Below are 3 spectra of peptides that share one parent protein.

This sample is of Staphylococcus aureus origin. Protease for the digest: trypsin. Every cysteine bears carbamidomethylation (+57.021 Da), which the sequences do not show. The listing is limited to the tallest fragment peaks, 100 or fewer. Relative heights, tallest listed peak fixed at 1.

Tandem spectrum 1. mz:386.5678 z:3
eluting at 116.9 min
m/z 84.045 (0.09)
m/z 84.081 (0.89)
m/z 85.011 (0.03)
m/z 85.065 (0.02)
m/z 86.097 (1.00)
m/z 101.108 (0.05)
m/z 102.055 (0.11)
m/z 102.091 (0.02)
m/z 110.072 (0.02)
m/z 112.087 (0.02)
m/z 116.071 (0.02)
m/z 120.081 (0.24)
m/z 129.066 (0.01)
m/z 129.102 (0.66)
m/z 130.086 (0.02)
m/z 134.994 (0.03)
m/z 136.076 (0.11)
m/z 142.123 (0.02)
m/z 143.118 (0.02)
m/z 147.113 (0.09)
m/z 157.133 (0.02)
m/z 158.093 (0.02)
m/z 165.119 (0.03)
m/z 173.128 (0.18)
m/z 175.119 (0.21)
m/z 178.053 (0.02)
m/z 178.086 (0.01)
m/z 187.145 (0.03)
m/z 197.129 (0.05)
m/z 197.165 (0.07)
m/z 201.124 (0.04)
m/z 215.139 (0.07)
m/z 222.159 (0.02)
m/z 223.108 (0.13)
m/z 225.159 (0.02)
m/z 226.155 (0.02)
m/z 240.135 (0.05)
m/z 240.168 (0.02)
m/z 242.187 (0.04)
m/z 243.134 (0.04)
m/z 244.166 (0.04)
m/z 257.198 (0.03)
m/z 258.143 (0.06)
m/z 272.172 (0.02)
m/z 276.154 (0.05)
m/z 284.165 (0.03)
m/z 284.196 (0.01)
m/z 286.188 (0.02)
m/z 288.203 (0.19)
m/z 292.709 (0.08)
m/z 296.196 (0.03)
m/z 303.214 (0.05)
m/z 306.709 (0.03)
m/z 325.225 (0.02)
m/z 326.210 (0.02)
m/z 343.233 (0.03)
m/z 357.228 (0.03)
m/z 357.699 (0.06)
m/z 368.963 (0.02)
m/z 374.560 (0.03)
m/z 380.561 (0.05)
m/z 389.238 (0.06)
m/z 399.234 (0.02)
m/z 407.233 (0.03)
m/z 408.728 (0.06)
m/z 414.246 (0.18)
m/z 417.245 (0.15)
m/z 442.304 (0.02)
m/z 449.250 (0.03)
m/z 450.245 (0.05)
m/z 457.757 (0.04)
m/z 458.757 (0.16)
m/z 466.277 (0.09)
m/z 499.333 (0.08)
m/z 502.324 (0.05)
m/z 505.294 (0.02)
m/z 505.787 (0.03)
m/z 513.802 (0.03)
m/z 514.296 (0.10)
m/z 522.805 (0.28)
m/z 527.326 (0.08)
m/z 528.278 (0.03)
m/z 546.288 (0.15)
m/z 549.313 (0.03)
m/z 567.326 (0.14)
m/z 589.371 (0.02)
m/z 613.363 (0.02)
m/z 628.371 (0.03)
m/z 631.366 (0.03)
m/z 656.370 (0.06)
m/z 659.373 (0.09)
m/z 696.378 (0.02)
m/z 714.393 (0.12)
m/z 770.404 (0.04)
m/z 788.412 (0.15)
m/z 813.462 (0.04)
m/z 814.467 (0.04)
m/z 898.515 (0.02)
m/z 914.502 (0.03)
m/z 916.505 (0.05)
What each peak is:
- 84.05: imm. E-H2O
- 84.08: imm. K-NH3
- 86.10: imm. L/I
- 101.11: imm. K
- 102.06: imm. E
- 112.09: imm. R-NH3
- 158.09: y1-NH3
- 175.12: y1
- 225.16: b2-NH3
- 242.19: b2
- 288.20: y2
- 306.71: b5 2+
- 380.56: precursor-H2O 3+
- 399.23: y3-H2O
- 417.25: y3
- 450.25: y7-NH3 2+
- 458.76: y7 2+
- 499.33: b4
- 513.80: y8-H2O 2+
- 514.30: y8-NH3 2+
- 522.81: y8 2+
- 528.28: y4-H2O
- 546.29: y4
- 659.37: y5
- 770.40: y6-H2O
- 788.41: y6
- 916.51: y7
Best candidate: LKKELEELR
Posterior probability: 99%
Runners-up: none found

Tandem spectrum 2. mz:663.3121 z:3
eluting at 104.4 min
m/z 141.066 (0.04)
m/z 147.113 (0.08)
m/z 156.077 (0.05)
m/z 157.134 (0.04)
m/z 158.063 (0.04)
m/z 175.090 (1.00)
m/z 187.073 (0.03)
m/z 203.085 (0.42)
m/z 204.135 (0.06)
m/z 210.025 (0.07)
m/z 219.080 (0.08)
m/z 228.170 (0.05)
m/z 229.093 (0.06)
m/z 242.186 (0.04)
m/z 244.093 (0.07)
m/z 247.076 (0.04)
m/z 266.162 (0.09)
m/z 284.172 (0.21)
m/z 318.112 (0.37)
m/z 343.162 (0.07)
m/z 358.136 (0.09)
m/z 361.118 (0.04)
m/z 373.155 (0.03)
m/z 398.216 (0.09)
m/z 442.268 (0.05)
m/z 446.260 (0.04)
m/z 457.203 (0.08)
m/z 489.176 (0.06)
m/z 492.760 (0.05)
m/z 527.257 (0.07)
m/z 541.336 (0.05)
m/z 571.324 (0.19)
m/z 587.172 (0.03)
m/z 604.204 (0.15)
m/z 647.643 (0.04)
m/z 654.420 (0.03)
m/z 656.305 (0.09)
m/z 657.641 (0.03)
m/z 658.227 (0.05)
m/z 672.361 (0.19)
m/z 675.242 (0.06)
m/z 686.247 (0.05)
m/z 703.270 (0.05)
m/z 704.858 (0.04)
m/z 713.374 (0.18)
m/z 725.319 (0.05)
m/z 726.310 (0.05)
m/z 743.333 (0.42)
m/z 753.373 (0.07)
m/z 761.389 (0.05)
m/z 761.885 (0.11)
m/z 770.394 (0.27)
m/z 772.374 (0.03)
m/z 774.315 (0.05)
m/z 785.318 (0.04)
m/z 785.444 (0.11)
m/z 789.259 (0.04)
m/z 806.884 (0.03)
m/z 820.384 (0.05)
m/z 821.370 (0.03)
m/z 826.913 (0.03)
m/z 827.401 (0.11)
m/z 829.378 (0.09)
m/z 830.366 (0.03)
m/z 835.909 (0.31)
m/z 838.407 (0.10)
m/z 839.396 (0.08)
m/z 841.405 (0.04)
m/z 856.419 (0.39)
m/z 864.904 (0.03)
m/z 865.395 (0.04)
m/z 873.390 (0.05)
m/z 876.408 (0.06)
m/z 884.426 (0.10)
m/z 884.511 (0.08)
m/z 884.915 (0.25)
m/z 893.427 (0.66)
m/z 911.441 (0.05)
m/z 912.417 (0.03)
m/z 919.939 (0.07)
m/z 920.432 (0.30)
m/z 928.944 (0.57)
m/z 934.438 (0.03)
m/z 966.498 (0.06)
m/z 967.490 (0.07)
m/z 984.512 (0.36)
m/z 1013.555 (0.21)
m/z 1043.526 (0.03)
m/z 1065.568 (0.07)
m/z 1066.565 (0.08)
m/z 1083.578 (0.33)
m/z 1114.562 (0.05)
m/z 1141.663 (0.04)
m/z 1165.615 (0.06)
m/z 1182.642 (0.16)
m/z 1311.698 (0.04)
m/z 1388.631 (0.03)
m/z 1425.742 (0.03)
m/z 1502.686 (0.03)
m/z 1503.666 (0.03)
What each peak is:
- 147.11: y1
- 175.09: a2
- 187.07: int AD
- 203.09: b2
- 219.08: int DM-CO
- 228.17: int VK
- 229.09: int NN
- 242.19: int KL
- 244.09: int NE
- 247.08: int DM
- 266.16: y2-H2O
- 284.17: y2
- 318.11: b3
- 343.16: int NEV
- 358.14: int NNE
- 361.12: int DMN
- 398.22: y3
- 457.20: int NNEV
- 489.18: int MNNE
- 492.76: y8 2+
- 527.26: y4
- 656.31: y5
- 657.64: precursor-NH3 3+
- 704.86: y12-NH3 2+
- 713.37: y12 2+
- 725.32: y6-H2O
- 726.31: y6-NH3
- 743.33: y6
- 761.39: y13-H2O 2+
- 761.89: y13-NH3 2+
- 770.39: y13 2+
- 789.26: b7-NH3
- 826.91: y14-H2O 2+
- 827.40: y14-NH3 2+
- 835.91: y14 2+
- 838.41: y7-H2O
- 839.40: y7-NH3
- 856.42: y7
- 884.43: y15-H2O 2+
- 884.92: y15-NH3 2+
- 893.43: y15 2+
- 912.42: b16-H2O 2+
- 919.94: y16-H2O 2+
- 920.43: y16-NH3 2+
- 928.94: y16 2+
- 966.50: y8-H2O
- 967.49: y8-NH3
- 984.51: y8
- 1065.57: y9-H2O
- 1066.57: y9-NH3
- 1083.58: y9
- 1165.62: y10-NH3
- 1182.64: y10
- 1311.70: y11
- 1425.74: y12
Best candidate: MADMNNEVVKLSEENHK
Posterior probability: 99%
Runners-up: none found

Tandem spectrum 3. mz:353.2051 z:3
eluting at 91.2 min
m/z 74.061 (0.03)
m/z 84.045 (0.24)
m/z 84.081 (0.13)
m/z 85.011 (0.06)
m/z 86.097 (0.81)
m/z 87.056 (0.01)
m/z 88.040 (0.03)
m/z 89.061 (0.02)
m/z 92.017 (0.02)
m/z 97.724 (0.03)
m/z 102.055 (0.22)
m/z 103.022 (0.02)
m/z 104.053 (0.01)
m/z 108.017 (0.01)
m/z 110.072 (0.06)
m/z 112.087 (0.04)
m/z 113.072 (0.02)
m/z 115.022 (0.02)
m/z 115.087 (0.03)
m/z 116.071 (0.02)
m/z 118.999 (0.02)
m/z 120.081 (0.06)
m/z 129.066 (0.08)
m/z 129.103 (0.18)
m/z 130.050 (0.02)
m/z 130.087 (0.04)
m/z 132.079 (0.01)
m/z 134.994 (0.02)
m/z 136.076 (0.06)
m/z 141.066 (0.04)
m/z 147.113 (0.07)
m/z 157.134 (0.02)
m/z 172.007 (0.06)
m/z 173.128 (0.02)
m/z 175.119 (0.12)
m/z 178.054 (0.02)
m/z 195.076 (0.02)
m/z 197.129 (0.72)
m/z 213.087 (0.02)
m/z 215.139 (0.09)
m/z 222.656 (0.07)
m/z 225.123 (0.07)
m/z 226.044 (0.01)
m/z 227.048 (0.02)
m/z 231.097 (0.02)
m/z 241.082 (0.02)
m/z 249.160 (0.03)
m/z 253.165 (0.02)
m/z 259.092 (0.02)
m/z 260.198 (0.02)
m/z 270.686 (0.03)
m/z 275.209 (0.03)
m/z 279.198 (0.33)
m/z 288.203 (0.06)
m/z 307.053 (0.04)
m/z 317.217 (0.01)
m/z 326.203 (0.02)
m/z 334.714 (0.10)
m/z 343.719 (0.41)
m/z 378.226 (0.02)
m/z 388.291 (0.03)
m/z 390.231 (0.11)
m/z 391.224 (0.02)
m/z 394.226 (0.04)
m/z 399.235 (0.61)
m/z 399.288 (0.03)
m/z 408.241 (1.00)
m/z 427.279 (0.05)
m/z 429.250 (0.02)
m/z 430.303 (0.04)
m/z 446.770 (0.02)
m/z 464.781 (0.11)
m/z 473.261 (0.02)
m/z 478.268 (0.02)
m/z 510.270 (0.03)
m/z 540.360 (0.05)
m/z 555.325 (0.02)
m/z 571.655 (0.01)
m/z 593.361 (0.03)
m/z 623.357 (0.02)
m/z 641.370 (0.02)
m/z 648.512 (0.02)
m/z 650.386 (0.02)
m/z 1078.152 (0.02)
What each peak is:
- 84.05: imm. E-H2O
- 86.10: imm. L/I
- 102.06: a1
- 112.09: imm. R-NH3
- 175.12: y1
- 215.14: a2
- 222.66: y3 2+
- 225.12: b2-H2O
- 231.10: int EE-CO
- 241.08: int EE-H2O
- 259.09: int EE
- 270.69: y4-NH3 2+
- 279.20: y4 2+
- 288.20: y2
- 334.71: y5-H2O 2+
- 343.72: y5 2+
- 399.24: y6-H2O 2+
- 408.24: y6 2+
- 427.28: y3-NH3
- 464.78: y7 2+
- 540.36: y4-NH3
Best candidate: ELEELRLR
Posterior probability: 99%
Runners-up: none found

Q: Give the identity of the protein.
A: Cell cycle protein GpsB (gpsB, Q99U42).

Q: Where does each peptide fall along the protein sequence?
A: MADMNNEVVKLSEENHK (45-61), LKKELEELR (62-70), ELEELRLR (65-72).

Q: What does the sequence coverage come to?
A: The coverage comes to 28 of 114 residues, or 25%.